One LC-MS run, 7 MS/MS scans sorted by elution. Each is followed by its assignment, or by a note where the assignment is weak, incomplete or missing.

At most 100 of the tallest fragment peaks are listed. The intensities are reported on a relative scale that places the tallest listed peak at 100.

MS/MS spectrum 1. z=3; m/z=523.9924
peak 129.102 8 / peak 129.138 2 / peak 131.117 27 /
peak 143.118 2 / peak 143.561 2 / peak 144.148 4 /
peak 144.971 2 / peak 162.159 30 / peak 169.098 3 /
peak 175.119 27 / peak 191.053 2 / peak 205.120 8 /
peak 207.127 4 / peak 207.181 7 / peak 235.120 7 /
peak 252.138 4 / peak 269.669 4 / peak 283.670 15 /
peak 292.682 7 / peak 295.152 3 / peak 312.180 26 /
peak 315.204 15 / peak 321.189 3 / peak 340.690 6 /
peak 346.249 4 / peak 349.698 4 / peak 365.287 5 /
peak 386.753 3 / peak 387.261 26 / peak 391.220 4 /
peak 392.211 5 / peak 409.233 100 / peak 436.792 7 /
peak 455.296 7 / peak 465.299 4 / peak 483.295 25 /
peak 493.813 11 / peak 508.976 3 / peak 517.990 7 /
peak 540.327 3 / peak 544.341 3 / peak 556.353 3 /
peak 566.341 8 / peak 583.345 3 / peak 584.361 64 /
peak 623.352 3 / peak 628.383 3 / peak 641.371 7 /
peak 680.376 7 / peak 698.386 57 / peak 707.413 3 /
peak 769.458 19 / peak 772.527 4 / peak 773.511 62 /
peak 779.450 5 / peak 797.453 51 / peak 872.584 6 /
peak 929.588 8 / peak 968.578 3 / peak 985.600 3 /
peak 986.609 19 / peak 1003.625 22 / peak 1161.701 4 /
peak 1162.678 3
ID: unassigned

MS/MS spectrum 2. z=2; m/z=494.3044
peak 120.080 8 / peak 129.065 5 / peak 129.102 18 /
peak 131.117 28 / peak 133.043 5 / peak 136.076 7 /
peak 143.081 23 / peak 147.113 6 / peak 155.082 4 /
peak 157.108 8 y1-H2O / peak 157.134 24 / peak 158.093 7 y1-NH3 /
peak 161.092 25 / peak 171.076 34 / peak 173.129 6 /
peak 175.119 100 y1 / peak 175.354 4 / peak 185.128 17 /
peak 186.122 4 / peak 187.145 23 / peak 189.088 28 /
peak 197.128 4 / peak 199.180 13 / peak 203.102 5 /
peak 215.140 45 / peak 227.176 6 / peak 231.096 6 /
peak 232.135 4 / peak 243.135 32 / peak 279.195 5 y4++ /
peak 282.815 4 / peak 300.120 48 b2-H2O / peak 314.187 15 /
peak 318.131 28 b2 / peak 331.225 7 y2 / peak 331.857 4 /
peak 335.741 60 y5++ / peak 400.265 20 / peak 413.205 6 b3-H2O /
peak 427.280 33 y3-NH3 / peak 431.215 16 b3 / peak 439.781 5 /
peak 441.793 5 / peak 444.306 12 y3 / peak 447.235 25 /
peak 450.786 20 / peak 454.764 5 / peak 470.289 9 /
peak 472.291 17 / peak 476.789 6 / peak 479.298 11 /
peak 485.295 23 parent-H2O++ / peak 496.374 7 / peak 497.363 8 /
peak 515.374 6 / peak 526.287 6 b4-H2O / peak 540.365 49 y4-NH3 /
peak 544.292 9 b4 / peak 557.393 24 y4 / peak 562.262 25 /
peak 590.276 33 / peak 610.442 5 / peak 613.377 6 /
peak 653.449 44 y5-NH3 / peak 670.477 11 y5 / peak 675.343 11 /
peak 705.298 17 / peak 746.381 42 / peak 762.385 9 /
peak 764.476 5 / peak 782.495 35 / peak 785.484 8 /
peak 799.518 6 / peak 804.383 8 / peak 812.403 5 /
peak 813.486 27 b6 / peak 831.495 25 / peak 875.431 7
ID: MWLLLRR
Estimated probability: 95%
Mods: none
Explained intensity: 40%
Protein match: Twinkle mtDNA helicase (Twnk, Q8CIW5)
Location: 1-7

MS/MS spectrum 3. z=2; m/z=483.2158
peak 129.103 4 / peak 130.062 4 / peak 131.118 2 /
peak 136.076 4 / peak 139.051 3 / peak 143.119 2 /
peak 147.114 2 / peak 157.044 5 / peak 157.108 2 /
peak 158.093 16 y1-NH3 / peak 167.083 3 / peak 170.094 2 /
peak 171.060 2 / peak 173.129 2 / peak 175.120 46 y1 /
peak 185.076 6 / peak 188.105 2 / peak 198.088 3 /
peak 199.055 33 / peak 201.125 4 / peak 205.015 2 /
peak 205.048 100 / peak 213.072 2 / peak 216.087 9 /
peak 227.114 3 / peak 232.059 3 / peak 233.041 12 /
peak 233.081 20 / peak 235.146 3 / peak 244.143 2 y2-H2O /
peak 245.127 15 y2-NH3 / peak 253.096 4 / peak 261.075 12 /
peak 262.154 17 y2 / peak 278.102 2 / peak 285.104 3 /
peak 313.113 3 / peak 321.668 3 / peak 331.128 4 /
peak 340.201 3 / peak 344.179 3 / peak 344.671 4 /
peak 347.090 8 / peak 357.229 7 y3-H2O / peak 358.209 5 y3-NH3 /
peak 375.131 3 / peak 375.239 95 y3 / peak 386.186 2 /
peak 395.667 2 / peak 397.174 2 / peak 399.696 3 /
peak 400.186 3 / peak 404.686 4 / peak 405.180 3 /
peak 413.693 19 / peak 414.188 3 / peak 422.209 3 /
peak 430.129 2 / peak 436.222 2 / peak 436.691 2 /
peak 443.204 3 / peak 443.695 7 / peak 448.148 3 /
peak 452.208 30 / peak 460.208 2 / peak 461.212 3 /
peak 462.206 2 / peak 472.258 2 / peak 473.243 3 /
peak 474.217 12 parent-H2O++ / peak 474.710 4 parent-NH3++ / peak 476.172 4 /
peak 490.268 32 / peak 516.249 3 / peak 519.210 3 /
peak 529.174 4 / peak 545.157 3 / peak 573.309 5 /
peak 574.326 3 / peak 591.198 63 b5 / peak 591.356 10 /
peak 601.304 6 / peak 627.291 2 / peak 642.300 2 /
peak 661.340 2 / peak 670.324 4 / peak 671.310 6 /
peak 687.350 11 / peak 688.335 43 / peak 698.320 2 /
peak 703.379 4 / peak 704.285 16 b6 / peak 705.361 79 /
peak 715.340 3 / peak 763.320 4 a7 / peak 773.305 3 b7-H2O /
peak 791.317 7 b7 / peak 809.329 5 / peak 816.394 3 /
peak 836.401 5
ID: [Acetyl]-MDNGMLSR
Estimated probability: 75%

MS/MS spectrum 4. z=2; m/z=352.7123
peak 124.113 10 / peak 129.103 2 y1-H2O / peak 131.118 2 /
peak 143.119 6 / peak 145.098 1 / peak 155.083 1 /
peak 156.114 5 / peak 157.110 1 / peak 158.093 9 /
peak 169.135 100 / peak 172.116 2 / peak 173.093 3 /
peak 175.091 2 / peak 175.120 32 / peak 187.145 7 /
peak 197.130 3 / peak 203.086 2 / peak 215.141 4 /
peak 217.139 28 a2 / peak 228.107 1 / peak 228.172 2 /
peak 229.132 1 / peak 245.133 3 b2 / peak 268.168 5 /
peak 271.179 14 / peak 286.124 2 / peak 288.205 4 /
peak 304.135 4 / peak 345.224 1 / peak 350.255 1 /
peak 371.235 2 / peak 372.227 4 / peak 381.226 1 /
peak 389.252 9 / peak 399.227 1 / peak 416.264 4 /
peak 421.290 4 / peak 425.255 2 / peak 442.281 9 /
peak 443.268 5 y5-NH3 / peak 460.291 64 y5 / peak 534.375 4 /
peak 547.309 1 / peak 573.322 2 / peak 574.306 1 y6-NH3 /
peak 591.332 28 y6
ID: LMGAGKK
Estimated probability: 75%

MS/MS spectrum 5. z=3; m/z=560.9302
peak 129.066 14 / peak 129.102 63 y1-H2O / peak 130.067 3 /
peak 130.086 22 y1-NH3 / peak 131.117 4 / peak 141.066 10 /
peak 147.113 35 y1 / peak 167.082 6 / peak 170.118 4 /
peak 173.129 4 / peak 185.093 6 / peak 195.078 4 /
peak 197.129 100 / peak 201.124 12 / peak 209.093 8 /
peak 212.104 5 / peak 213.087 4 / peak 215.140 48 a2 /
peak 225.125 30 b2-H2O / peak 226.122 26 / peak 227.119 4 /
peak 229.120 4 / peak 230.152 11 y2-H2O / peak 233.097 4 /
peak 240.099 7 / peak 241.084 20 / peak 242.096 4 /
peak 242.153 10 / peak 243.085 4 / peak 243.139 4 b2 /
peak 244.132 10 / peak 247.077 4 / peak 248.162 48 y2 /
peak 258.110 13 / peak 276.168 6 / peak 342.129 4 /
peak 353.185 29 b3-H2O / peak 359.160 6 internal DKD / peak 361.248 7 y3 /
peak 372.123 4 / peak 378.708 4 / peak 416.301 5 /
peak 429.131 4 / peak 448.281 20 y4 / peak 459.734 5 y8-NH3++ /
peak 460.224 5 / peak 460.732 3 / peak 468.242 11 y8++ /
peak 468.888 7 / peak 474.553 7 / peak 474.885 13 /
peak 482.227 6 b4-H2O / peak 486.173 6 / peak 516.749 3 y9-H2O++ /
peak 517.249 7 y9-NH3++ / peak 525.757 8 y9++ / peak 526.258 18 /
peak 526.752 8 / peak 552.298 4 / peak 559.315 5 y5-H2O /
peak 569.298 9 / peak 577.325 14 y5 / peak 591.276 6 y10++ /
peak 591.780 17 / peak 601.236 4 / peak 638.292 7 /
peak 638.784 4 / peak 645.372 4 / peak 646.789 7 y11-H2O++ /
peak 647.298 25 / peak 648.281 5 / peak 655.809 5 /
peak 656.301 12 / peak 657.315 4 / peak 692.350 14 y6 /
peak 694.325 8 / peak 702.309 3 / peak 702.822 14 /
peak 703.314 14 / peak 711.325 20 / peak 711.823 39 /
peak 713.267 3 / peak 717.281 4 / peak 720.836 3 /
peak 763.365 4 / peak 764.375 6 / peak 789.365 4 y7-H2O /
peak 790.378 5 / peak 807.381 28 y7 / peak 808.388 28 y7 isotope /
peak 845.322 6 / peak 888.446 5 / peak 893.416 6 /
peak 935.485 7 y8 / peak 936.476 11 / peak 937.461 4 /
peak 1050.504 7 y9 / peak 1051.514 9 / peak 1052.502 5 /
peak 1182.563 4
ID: ELQEMDKDDESLTK
Estimated probability: 99%
Mods: none
Explained intensity: 42%
Protein match: Rho GDP-dissociation inhibitor 2 (Arhgdib, Q61599)
Location: 33-46

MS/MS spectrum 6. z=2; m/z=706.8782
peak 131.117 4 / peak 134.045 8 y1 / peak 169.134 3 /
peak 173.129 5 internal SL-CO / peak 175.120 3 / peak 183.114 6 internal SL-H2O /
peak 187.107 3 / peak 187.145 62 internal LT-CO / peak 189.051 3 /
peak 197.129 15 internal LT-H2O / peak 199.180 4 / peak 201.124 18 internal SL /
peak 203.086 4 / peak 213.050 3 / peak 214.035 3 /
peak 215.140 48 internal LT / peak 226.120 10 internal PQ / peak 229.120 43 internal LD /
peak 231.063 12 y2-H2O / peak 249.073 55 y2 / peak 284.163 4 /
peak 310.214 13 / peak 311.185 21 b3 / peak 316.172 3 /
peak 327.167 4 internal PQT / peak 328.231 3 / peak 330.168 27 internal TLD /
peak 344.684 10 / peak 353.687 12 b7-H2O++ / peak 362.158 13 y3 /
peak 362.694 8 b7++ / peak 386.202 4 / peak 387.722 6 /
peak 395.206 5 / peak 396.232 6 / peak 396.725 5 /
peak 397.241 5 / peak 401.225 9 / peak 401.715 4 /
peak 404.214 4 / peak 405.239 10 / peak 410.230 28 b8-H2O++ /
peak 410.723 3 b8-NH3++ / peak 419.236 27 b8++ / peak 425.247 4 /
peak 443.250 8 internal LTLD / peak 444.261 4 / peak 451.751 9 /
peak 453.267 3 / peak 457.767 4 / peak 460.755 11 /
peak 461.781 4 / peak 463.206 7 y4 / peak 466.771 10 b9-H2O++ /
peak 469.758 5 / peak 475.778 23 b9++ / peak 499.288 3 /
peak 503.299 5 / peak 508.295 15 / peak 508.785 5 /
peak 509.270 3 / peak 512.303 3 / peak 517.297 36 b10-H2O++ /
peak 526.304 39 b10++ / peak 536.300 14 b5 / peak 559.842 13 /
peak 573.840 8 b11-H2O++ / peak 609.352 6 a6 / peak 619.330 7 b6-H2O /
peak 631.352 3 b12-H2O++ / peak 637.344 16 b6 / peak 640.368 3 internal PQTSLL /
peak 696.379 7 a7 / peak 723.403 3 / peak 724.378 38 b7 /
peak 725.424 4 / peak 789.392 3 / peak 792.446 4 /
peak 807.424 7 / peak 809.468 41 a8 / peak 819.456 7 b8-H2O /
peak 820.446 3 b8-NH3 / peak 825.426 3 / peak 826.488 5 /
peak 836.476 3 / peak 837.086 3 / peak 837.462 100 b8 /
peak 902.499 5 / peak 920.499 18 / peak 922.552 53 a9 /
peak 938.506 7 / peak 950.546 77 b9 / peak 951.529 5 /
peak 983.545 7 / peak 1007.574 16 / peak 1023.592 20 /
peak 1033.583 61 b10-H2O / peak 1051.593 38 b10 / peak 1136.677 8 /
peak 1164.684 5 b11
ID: GPRPQTSLLTLDD
Estimated probability: 99%
Mods: none
Explained intensity: 76%

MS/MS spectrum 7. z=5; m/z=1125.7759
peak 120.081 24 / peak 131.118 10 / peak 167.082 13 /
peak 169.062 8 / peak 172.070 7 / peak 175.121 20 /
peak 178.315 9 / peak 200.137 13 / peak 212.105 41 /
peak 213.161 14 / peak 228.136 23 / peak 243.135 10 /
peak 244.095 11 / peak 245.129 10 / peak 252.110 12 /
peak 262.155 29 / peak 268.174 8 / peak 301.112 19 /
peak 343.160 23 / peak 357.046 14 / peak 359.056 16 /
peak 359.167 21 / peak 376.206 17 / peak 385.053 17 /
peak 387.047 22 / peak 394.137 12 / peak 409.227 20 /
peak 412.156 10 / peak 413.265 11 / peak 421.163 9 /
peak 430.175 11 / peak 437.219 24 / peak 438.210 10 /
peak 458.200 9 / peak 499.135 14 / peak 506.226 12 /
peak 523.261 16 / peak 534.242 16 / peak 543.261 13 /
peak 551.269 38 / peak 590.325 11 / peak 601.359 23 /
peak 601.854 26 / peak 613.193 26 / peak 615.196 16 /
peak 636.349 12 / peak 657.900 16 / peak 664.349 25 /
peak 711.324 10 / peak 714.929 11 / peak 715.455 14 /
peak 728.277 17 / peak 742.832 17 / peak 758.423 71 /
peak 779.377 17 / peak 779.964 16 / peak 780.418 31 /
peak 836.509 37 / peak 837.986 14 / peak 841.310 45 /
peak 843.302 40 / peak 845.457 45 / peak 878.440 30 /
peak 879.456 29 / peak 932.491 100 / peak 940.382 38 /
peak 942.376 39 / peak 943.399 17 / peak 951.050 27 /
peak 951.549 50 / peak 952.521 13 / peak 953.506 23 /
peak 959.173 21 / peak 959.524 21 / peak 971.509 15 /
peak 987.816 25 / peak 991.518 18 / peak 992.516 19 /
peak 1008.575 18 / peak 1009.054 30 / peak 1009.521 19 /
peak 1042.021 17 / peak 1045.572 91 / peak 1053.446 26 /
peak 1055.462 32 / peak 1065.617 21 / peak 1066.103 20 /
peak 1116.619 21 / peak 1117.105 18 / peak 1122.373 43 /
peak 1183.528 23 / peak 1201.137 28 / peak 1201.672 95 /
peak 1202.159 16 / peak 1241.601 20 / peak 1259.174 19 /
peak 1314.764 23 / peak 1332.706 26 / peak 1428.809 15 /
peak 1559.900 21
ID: unassigned

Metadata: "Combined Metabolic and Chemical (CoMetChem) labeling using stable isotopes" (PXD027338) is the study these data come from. Sample organism: Mus musculus. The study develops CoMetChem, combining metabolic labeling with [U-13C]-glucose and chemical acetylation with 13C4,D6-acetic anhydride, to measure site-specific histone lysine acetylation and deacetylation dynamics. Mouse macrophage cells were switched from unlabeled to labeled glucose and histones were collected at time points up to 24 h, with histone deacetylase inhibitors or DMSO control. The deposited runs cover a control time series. The sample: strain: RAW 264.7; material: histones from macrophage cell nuclei; extract: acid extraction, chemical acetylation with 13C4,D6-acetic anhydride, tryptic digest; method: nano-LC-MS/MS, Orbitrap, DDA with inclusion list. Enzyme used for proteolysis: trypsin. For these spectra the fragmentation method was HCD.